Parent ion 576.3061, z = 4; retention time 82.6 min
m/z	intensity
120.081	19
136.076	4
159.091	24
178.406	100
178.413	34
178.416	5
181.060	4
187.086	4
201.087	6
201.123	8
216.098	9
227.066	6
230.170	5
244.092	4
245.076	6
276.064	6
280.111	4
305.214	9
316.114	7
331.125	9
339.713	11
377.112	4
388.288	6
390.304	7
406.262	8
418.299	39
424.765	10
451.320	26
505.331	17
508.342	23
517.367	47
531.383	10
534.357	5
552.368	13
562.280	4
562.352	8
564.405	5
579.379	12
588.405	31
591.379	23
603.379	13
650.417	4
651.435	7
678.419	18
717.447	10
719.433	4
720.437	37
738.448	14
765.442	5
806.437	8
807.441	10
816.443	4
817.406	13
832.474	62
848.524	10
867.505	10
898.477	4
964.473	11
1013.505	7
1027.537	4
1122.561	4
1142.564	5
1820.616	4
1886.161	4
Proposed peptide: no confident match
Neutral mass: 2301.195 Da

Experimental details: The origin of the sample is Homo sapiens. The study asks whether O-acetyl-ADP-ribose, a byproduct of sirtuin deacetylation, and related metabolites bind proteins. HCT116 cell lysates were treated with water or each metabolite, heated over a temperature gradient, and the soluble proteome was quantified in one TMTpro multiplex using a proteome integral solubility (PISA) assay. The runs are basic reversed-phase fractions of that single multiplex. Sample details: strain: HCT116; material: cell lysate; extract: soluble fraction after 48-58 °C heat gradient; multiplexed treatments: water control, O-acetyl-ADP-ribose, ADP-ribose, nicotinamide, NAD, AMP (1 mM each). Peptides were produced with trypsin as the protease. Instrument = Orbitrap Fusion Lumos; fragmentation = HCD.